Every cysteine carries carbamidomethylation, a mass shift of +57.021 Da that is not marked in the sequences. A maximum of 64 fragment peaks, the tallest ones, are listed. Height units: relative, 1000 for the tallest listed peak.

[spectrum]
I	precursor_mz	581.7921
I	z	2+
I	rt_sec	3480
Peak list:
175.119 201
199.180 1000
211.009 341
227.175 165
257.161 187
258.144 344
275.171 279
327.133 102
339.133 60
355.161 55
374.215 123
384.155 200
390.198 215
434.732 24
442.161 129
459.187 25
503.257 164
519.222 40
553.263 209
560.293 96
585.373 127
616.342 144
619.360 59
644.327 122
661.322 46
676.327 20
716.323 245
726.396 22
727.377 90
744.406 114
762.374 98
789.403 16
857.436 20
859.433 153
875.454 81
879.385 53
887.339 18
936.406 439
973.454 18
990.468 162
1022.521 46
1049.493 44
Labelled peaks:
a2 199.180
b2 227.175
y2-H2O 257.161
y2-NH3 258.144
y2 275.171
int(YY) 327.133
int(GYY) 384.155
y3 390.198
int(YYD) 442.161
y4 553.263
y5 716.323
y6 879.385
y7 936.406
y8 1049.493
Best hit: LIGYYYDQK (confidence 0.99)
PTMs: none
Protein match: Complement C4 (LOC106573398, A0ABM3EVL7)
Species: Salmo salar

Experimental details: The specimen is from Salmo salar. Peptides were produced with trypsin as the protease. Instrument = Q Exactive.